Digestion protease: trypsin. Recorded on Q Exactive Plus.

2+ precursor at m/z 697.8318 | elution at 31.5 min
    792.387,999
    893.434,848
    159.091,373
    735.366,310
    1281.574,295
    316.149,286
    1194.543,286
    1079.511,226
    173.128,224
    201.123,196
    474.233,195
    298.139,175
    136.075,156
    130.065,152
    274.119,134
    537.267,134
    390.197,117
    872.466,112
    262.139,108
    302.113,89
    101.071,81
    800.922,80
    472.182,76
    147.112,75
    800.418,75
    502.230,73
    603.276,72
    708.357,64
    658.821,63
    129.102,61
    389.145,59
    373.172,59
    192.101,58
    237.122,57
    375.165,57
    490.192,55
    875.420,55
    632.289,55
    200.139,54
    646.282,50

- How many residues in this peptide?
  Length: 12 residues.

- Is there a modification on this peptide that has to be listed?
  No, there is none to report.

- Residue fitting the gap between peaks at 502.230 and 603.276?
  Gap: 101.046 | Match: threonine (T) | Residue mass: 101.048

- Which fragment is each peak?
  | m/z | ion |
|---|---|
| 147.112 | y1 |
| 262.139 | y2 |
| 390.197 | y3 |
| 537.267 | y4 |
| 735.366 | y6 |
| 792.387 | y7 |
| 893.434 | y8 |
| 1079.511 | y9 |
| 1194.543 | y10 |
| 1281.574 | y11 |
| 201.123 | b2 |
| 316.149 | b3 |
| 502.230 | b4 |
| 603.276 | b5 |
| 129.102 | y1-18 |
| 373.172 | y3-17 |
| 875.420 | y8-18 |
| 632.289 | y11-18(2+) |
| 298.139 | b3-18 |
| 173.128 | a2 |
| 474.233 | a4 |
| 274.119 | int. DW-28 |
| 302.113 | int. DW |
| 389.145 | int. SDW |
| 490.192 | int. SDWT |
| 101.071 | immonium Q |
| 159.091 | immonium W |

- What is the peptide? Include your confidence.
  ISDWTGPTFQDK
Reliability: firm

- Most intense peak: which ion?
  The signal at m/z 792.387 corresponds to y7, namely the last 7 residues (GPTFQDK), charge 1+.

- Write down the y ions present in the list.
  y1, y2, y3, y4, y6, y7, y8, y9, y10 and y11.